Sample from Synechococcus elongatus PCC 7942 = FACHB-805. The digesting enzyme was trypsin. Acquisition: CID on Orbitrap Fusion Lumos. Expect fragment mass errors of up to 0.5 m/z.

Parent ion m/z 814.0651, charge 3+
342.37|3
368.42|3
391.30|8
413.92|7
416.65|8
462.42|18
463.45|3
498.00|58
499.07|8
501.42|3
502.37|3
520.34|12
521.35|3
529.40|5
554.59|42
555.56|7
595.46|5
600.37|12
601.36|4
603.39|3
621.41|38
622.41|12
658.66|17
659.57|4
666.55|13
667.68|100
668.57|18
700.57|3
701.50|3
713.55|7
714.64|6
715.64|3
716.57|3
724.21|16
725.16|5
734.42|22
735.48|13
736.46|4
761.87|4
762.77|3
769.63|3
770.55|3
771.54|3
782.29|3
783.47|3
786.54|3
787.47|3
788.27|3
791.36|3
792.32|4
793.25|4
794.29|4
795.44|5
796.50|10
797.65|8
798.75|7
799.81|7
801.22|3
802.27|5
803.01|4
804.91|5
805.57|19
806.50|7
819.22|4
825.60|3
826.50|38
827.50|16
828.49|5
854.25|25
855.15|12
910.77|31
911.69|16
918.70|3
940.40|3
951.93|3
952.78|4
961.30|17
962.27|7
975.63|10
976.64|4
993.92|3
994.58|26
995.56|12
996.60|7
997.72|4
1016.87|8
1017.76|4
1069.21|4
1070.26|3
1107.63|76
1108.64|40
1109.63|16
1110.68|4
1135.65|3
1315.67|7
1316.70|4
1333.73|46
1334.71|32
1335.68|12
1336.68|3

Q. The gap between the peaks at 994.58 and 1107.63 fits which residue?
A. Taking the difference yields 113.05, in agreement with leucine or isoleucine (L/I), residue mass 113.08.

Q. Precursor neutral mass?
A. The neutral mass is 2439.173 Da, from (m/z − 1.00728) × 3.

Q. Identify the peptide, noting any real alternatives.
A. (tmt)-YAMAC(cam)PALPTC(cam)GLAITESER
Probability correct: 99%

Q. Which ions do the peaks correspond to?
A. 391.30 y3+, 462.42 b6++, 498.00 b7++, 520.34 y4+, 521.35 y4+ isotope, 554.59 b8++, 595.46 b3+, 603.39 y5-H2O+, 621.41 y5+, 622.41 y5+ isotope, 658.66 y12-H2O++, 666.55 b4+, 667.68 y12++, 724.21 y13++, 734.42 y6+, 735.48 y6+ isotope, 787.47 y7-H2O+, 805.57 y7+, 806.50 y7+ isotope, 826.50 b5+, 827.50 b5+ isotope, 854.25 b14++, 910.77 b15++, 961.30 b16++, 975.63 y9+, 994.58 b7+, 995.56 b7+ isotope, 1107.63 b8+, 1108.64 b8+ isotope, 1135.65 y10+, 1333.73 y12+, 1334.71 y12+ isotope

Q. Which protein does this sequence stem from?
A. Sulfite reductase [ferredoxin] (sir, P30008), residues 442 to 461 (not unique: other genes encoding it, 1).

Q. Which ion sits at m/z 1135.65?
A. Ion: y10+. m/z: 1135.65. Corresponds to the last 10 residues (CGLAITESER), charge 1+.

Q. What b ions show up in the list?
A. b3, b4, b5, b6, b7, b8, b14, b15 and b16.